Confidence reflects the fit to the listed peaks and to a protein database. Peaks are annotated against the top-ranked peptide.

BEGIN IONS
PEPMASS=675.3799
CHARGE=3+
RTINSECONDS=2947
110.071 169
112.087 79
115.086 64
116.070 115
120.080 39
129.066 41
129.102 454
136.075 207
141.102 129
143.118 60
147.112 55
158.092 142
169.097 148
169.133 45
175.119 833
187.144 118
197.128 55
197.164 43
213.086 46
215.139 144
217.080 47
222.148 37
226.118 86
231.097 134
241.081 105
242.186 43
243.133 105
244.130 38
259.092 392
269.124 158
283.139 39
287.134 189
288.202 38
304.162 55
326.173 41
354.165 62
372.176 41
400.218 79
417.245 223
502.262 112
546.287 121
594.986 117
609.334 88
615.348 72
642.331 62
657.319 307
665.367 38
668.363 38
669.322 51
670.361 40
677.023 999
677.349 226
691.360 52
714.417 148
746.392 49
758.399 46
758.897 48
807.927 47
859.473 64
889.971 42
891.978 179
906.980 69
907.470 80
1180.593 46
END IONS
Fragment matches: imm. H at 110.07, imm. R-17 at 112.09, imm. Y at 136.08, y1-17 at 158.09, y1 at 175.12, b4-17^2 at 197.13, b2 at 242.19, y16^3 at 594.99, y5 at 609.33, y6 at 746.39, y13^2 at 758.40, y13^2 isotope at 758.90, y14^2 at 807.93, y7 at 859.47, y16^2 at 891.98
Peptide: KIPAVGGK[Carbamidomethyl]ELDLHGLYTR
Confidence: 0.25
Alternative assignments: KIPAVGGKE[Carbamidomethyl]LDLHGLYTR (confidence 0.05); KIPAVGGKELD[Carbamidomethyl]LHGLYTR (confidence 0.05)

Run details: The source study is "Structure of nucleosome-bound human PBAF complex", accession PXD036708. The biological material was derived from Homo sapiens. The sample: strain: Expi293F; material: purified recombinant PBAF complex bound to acetylated nucleosome; treatment: DSS cross-linking with ADP-BeF3. Digestion of the proteins employed trypsin. Mass spectrometer Q Exactive, fragmentation HCD.